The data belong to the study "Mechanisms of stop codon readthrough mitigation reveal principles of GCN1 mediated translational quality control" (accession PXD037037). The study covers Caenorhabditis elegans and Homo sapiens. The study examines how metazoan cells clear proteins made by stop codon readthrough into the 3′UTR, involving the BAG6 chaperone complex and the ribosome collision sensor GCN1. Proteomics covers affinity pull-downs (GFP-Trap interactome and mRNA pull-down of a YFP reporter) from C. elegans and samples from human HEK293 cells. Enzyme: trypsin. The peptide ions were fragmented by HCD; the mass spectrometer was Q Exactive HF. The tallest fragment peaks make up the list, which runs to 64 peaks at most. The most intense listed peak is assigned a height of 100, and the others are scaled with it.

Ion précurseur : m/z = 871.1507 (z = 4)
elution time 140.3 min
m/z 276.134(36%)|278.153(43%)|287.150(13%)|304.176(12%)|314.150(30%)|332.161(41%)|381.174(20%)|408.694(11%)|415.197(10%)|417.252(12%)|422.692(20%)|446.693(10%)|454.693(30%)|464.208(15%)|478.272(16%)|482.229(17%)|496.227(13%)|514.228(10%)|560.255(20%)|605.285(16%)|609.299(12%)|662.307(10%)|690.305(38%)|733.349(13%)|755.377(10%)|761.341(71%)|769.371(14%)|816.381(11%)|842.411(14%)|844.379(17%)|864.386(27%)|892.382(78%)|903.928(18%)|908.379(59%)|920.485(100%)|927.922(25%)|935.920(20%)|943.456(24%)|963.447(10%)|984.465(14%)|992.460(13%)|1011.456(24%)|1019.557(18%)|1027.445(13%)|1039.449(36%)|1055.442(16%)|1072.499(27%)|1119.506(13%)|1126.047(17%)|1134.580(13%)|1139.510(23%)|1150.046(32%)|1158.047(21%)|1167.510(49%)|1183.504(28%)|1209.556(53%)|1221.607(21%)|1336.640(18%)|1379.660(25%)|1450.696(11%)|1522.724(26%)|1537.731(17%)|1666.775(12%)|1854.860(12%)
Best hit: FRC[Carbamidomethyl]PEAMFQPSFLGM[Oxidation]ESAGIHETSYNSIMK
ID confidence: 0.80
Lower-ranked matches: FRC[Carbamidomethyl]PEAM[Oxidation]FQPSFLGMESAGIHETSYNSIMK (confidence 0.15)
The site of the modification is ambiguous.
From protein: Actin-1 (act-1, P0DM41); Protein positions: 256-285; Organism: Caenorhabditis elegans
Annotation (first sequence):
m/z 276.134(36%) FQ internal|278.153(43%) y2|287.150(13%) b2-17|304.176(12%) b2|314.150(30%) PSF-18 internal|332.161(41%) PSF internal|381.174(20%) b6^2|408.694(11%) ?|415.197(10%) ?|417.252(12%) ?|422.692(20%) ?|446.693(10%) b7^2|454.693(30%) ?|464.208(15%) b3|478.272(16%) y4|482.229(17%) ?|496.227(13%) ?|514.228(10%) ?|560.255(20%) ?|605.285(16%) y10^2|609.299(12%) ?|662.307(10%) a5|690.305(38%) b5|733.349(13%) a6|755.377(10%) y6|761.341(71%) b6|769.371(14%) y14^2|816.381(11%) ?|842.411(14%) y7|844.379(17%) ?|864.386(27%) a7|892.382(78%) b7|903.928(18%) ?|908.379(59%) ?|920.485(100%) ?|927.922(25%) ?|935.920(20%) y17^2|943.456(24%) y8|963.447(10%) ?|984.465(14%) ?|992.460(13%) y18^2|1011.456(24%) a8|1019.557(18%) ?|1027.445(13%) ?|1039.449(36%) b8|1055.442(16%) ?|1072.499(27%) y9|1119.506(13%) ?|1126.047(17%) y21-64^2|1134.580(13%) ?|1139.510(23%) a9|1150.046(32%) ?|1158.047(21%) y21^2|1167.510(49%) b9|1183.504(28%) ?|1209.556(53%) y10|1221.607(21%) ?|1336.640(18%) ?|1379.660(25%) y12|1450.696(11%) y13|1522.724(26%) ?|1537.731(17%) y14|1666.775(12%) y15|1854.860(12%) ?